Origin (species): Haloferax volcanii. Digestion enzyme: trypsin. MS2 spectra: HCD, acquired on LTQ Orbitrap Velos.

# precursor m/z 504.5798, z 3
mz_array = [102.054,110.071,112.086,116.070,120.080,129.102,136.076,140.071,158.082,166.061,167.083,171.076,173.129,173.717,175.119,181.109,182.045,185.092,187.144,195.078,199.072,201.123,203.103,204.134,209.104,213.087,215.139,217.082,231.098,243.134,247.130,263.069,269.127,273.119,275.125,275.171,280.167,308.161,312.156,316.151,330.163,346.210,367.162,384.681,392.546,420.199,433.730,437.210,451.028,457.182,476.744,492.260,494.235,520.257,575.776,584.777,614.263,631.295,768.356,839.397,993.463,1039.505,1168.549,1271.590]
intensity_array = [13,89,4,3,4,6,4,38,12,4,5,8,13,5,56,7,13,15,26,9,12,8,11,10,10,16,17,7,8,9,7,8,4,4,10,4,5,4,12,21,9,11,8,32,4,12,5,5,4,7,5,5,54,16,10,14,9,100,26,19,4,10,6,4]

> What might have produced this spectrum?
1. ETIESLAHHGFDR (prob. 99%)

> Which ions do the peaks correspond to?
{"y5": 631.30, "immonium H": 110.07, "y1": 175.12, "y4": 494.24, "y6++": 384.68, "y6": 768.36, "internal-TI-CO": 187.14, "y5++": 316.15, "y7": 839.40, "internal-TI": 215.14, "b2-H2O": 213.09, "y9++": 520.26, "y10++": 584.78, "a1": 102.05, "internal-SL-CO": 173.13, "internal-ES-H2O": 199.07, "y7++": 420.20, "a2": 203.10, "internal-HH": 275.13, "y10-H2O++": 575.78, "internal-AH": 209.10, "y9": 1039.51, "y5-NH3": 614.26, "internal-IE": 243.13, "b2": 231.10, "internal-SL": 201.12, "internal-HGFD": 457.18, "internal-HH-CO": 247.13, "internal-AH-CO": 181.11, "internal-ES": 217.08, "y10": 1168.55, "y8++": 476.74, "y3": 437.21, "immonium R-NH3": 112.09, "immonium F": 120.08, "y2-NH3": 273.12}

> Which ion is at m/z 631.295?
m/z 631.295 is identified as y5, representing the last 5 residues (HGFDR), charge 1+.

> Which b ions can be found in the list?
b2.